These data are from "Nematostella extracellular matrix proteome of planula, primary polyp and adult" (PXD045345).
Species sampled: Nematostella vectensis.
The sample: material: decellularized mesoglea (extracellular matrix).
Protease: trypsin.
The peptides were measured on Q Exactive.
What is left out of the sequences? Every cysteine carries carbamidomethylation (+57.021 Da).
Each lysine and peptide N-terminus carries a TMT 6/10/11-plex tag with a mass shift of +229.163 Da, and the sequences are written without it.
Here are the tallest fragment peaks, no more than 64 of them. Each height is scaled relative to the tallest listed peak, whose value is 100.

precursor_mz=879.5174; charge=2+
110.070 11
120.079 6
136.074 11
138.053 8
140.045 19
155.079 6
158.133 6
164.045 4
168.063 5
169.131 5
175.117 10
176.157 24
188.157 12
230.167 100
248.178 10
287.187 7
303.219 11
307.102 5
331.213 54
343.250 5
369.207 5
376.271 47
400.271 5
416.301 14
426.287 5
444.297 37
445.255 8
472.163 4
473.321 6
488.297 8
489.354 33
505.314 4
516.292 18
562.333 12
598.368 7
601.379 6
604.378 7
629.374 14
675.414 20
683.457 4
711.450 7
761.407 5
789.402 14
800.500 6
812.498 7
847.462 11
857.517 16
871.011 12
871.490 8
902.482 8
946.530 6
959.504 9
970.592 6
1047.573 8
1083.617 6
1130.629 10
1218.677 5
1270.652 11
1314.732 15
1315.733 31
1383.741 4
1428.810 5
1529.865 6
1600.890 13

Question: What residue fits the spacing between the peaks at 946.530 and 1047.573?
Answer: A difference of 101.043 is observed; it matches threonine (T), residue mass 101.048.

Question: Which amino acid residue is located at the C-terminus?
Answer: K, lysine.

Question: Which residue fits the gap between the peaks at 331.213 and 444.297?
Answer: Observed 113.084, residue mass 113.084, matched to leucine or isoleucine (L/I).

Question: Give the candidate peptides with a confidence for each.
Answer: TLPGITVGDIGEK [very high]

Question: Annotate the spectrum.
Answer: 376.271 y(1); 505.314 y(2); 562.333 y(3); 675.414 y(4); 847.462 y(6); 946.530 y(7); 1047.573 y(8); 1314.732 y(11); 331.213 b(1); 444.297 b(2); 598.368 b(4); 711.450 b(5); 812.498 b(6); 1083.617 b(9); 426.287 b(2)-H2O; 303.219 a(1); 416.301 a(2); 683.457 a(5); 369.207 internal PGIT; 230.167 intact tag

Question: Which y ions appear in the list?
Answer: y1, y2, y3, y4, y6, y7, y8 and y11.

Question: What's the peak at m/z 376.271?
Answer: Peak at m/z 376.271, assigned y(1): the last residue (K), charge 1+.

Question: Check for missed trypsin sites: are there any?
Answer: No missed sites.